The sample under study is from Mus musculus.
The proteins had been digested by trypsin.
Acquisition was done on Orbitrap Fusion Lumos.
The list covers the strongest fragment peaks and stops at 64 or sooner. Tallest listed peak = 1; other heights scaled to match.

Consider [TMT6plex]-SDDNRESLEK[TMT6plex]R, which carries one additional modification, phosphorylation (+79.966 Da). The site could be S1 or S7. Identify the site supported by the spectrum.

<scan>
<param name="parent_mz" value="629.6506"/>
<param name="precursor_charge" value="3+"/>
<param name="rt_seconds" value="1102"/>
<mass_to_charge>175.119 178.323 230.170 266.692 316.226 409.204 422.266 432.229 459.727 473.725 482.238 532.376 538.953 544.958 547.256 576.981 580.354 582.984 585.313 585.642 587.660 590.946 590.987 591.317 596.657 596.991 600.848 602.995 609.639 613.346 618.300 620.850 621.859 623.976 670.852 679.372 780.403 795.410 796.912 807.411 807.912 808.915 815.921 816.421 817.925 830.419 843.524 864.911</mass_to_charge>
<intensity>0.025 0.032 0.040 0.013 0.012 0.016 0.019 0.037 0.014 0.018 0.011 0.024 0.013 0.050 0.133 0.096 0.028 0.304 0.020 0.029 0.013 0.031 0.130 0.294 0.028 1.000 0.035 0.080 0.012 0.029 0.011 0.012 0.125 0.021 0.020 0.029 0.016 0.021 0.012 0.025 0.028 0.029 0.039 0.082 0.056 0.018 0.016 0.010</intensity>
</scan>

When tested against b2 at 432.229, b3 at 547.256 and y8(2+) at 670.852, the placement at S7 holds and the placement at S1 does not. Modification site S7, peptide [TMT6plex]-SDDNRES[Phospho]LEK[TMT6plex]R.

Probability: 0.99
Explained peaks: y1 175.119, y2 532.376, y2(2+) 266.692, y8(2+) 670.852, b2 432.229, b3 547.256, b5(2+) 409.204, b6(2+) 473.725, y5-98 843.524, y5-98(2+) 422.266, y8-98(2+) 621.859, y9-98(2+) 679.372, parent-98(3+) 596.991, parent-17(3+) 623.976, cleaved tag 230.170